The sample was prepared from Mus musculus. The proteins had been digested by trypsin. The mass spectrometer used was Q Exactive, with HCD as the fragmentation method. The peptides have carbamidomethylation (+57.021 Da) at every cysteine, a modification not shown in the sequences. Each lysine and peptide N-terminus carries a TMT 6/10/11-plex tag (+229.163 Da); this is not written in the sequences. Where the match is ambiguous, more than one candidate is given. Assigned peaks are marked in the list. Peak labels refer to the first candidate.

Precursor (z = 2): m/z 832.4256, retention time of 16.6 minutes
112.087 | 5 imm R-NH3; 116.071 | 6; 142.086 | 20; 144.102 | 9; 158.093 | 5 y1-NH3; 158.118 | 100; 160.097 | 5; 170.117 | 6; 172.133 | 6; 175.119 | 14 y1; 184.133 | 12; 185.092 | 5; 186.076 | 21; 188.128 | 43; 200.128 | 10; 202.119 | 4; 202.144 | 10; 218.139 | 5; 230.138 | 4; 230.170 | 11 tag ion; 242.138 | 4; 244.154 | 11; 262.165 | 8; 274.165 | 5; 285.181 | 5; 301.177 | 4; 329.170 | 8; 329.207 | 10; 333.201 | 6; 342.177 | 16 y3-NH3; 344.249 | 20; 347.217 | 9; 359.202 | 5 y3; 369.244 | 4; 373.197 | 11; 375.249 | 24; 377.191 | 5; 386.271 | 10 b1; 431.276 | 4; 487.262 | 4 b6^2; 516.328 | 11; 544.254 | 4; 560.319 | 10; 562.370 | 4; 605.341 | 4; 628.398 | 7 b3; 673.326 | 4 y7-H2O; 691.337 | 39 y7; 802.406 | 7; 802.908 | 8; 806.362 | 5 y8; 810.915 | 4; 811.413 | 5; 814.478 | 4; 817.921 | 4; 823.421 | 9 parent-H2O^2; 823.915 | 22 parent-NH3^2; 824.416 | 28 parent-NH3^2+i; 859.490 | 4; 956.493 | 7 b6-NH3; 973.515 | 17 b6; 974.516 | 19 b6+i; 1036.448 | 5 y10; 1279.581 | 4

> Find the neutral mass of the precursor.
With 1.00728 as the proton mass, (m/z − 1.00728) × 2 = 1662.837 Da.

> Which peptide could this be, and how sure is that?
RLETEDTSGSPSR, 99%